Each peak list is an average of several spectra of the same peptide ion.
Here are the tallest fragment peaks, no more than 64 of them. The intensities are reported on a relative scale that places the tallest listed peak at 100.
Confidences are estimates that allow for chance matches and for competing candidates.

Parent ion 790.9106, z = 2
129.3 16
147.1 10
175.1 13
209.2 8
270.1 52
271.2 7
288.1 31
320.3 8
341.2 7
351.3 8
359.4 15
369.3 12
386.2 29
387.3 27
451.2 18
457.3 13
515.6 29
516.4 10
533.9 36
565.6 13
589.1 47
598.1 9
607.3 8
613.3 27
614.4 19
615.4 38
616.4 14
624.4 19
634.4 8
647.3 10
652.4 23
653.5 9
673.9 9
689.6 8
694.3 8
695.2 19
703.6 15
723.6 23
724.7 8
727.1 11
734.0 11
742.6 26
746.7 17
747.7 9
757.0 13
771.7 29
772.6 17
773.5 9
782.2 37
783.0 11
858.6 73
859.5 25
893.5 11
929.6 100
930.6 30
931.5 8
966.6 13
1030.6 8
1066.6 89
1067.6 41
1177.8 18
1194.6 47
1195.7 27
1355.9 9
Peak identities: y4 457.3 | y6 615.4 | y9 858.6 | y10 929.6 | y11 1066.6 | y11++ 533.9 | y12 1194.6 | b3 288.1 | b4 387.3 | b6 652.4 | b7 723.6 | b10 966.6 | b3-H2O 270.1 | b6-H2O 634.4 | a2 147.1 | a4 359.4 | a6 624.4 | b2 or y1 175.1 | b4-H2O or y3-NH3 369.3 | y3 or y8++ 386.2 | b13-H2O or y12-NH3 1177.8 | precursor-H2O++ 782.2 | y6 iso1 616.4 | b6 iso1 653.5 | b7 iso1 724.7 | y9 iso1 859.5 | y10 iso1 930.6 | y11 iso1 1067.6
First choice: SSLVQHASGVSAAPNR 99%
PTMs: none | Calculated mass: 1579.8067 Da | Intensity explained: 62% | Bonds covered: 7 of 15

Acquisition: Taxon: Zea mays. Fragmented by HCD. Fragment tolerance: 0.5 m/z.